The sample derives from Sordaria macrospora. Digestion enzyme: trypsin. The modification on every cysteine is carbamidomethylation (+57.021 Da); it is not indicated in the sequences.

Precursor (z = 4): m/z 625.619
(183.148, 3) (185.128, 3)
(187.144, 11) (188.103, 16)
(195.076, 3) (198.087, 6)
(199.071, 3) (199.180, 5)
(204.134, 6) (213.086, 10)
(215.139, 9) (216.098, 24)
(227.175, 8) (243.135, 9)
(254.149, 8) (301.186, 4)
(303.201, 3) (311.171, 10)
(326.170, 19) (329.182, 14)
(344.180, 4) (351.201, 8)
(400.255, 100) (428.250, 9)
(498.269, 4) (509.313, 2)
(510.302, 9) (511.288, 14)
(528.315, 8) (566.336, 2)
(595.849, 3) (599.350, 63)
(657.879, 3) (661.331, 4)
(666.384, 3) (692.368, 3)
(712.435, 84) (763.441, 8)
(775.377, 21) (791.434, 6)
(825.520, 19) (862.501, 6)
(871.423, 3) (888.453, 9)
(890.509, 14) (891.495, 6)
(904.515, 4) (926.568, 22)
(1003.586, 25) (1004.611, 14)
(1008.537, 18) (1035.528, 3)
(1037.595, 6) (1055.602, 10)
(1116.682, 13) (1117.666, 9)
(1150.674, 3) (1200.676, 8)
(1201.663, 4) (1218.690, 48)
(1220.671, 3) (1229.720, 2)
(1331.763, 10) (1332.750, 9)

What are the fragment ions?
  303.201 y3
  400.255 y4
  528.315 y5
  599.350 y6
  712.435 y7
  825.520 y8
  926.568 y9
  1055.602 y10
  216.098 b2
  329.182 b3
  428.250 b4
  763.441 b7
  1008.537 b10
  1218.690 b12
  1331.763 b13
  666.384 b13^2+
  511.288 y5-17
  1037.595 y10-18
  1150.674 y11-18
  198.087 b2-18
  199.071 b2-17
  311.171 b3-18
  509.313 b5-18
  1200.676 b12-18
  1201.663 b12-17
  657.879 b13-17^2+
  188.103 a2
  301.186 a3
  185.128 int LA
  187.144 int TI-28
  199.180 int II-28
  215.139 int TI
  227.175 int II
  243.135 int LE
  254.149 int PGV
  326.170 int LET-18
  344.180 int LET

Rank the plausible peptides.
1. NTIVVVHSTGPIILETILAQPGVK: 99%
Probably co-isolated: ESFLNYFFGK (2+), giving y2 204.134, y3 351.201, y4 498.269, y5 661.331, y6 775.377, y8 1035.528